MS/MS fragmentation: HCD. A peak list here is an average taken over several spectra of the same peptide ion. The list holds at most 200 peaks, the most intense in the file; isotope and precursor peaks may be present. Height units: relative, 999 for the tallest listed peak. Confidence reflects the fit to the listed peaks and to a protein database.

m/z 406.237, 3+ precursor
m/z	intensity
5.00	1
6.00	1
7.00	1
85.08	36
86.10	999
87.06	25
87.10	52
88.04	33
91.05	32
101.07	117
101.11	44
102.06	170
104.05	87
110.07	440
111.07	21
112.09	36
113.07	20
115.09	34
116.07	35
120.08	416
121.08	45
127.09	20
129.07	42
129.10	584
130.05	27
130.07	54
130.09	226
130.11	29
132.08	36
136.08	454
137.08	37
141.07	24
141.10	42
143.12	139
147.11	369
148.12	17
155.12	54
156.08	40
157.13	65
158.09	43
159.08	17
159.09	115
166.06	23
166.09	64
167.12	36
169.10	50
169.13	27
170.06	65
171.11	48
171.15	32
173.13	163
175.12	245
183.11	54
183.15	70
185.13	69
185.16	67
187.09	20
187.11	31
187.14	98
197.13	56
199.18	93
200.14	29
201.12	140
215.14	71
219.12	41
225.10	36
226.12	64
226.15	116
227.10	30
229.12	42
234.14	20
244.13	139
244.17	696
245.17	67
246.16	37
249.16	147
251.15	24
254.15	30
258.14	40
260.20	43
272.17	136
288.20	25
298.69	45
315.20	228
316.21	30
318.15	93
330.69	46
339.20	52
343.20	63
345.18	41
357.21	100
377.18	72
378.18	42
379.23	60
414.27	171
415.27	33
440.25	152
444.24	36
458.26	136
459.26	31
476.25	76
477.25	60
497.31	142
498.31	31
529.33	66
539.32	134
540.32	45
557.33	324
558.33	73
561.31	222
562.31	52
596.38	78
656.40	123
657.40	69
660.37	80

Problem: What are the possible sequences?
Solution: KDITVVM(+15.99)VAPK
Confidence: 0.99

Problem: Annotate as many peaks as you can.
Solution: y1 (147.11), y2 (244.17), y3 (315.20), y4 (414.27), y5 (561.31), y6 (660.37), y6++ (330.69), b2 (244.13), b3 (357.21), b4 (458.26), b5 (557.33), b6 (656.40), y1-H2O (129.10), y1-NH3 (130.09), y2-H2O (226.15), y5-CH4SO (497.31), y6-CH4SO (596.38), y6-CH4SO++ (298.69), b2-H2O (226.12), b2-NH3 (227.10), b3-H2O (339.20), b4-H2O (440.25), b5-H2O (539.32), a1 (101.11), a5 (529.33), int AP-CO (141.10), int VA-CO (143.12), int AP (169.10), int VA (171.11), int TV-CO (173.13), int TV-H2O (183.11), int IT-CO (187.14), int IT-H2O (197.13), int TV (201.12), int IT (215.14), int DI (229.12), int M(+15.99)VA (318.15), imm. L/I (86.10), imm. D (88.04), imm. M (104.05), imm. L/I isotope (87.10), y1 isotope (148.12), y2 isotope (245.17), y3 isotope (316.21), y4 isotope (415.27), b4 isotope (459.26), y5-CH4SO isotope (498.31), b5-H2O isotope (540.32), b5 isotope (558.33), y5 isotope (562.31), b6 isotope (657.40)

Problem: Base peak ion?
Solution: m/z 86.10: imm. L/I, the immonium ion of leucine or isoleucine.

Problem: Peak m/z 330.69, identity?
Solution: mz=330.69; ion=y6++; description=the last 6 residues (VMVAPK), charge 2+

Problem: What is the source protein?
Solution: Ketol-acid reductoisomerase (NADP(+)) (ilvC, P05793), residues 145 to 155.